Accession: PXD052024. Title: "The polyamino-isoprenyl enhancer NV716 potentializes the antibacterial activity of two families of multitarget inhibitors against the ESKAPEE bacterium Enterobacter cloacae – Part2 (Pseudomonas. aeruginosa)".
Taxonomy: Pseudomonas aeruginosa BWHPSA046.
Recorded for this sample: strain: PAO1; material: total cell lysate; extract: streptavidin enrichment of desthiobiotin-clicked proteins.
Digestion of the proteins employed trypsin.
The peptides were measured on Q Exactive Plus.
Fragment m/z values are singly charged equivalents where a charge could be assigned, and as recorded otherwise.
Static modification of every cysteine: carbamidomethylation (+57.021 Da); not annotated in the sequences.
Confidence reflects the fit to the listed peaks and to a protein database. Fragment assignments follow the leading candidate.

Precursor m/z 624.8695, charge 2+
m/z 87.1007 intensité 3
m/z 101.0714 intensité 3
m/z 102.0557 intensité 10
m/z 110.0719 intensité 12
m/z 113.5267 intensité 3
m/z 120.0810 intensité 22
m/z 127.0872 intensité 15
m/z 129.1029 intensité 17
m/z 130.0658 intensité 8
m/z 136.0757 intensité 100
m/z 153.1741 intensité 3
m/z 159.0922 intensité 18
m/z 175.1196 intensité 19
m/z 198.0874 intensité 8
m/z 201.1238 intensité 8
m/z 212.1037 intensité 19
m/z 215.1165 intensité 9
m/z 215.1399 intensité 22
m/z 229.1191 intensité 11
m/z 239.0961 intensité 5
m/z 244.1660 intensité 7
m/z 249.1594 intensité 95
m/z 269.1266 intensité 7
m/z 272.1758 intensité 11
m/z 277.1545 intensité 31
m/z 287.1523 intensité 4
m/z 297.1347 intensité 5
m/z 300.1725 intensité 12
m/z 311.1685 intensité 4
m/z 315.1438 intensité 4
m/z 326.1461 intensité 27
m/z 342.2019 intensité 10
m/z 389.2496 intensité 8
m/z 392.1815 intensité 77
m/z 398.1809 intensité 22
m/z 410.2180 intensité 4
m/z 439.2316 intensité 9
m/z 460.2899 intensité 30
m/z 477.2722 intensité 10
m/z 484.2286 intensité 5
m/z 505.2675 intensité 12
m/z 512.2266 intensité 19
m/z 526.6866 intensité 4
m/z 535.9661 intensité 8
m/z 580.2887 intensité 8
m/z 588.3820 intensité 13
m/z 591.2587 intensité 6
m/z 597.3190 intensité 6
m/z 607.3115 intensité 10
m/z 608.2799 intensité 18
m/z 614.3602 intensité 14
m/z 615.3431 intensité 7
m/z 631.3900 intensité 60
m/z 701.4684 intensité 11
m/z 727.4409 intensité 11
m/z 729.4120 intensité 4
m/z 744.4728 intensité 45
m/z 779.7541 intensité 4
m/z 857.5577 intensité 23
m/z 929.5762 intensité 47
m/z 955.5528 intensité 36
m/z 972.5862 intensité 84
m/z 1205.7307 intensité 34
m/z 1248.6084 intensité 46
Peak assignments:
y1 +R 175.1196
y3 +TL 389.2496
y4 +A 460.2899
y5 +K[Carbamyl] 631.3900
y6 +I 744.4728
y7 +L 857.5577
y8 +D 972.5862
b2 +YL 277.1545
b3 +D 392.1815
b4 +L 505.2675
y5-17 614.3602
y6-17 727.4409
y8-17 955.5528
a2 249.1594
a4 477.2722
int(LD-28) 201.1238
int(TL) 215.1399
int(LD) 229.1191
int(LDL) 342.2019
immonium Y 136.0757
Peptide call: YLDLIK[Carbamyl]ATLR - fairly high
Mods: carbamylation on K6
Precursor error: +0.5 ppm
Matched intensity: 58%
Bonds covered: 7 of 9
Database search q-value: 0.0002
From protein: NAD-specific glutamate dehydrogenase (gdhB, Q9HZE0)
Protein's organism: Pseudomonas aeruginosa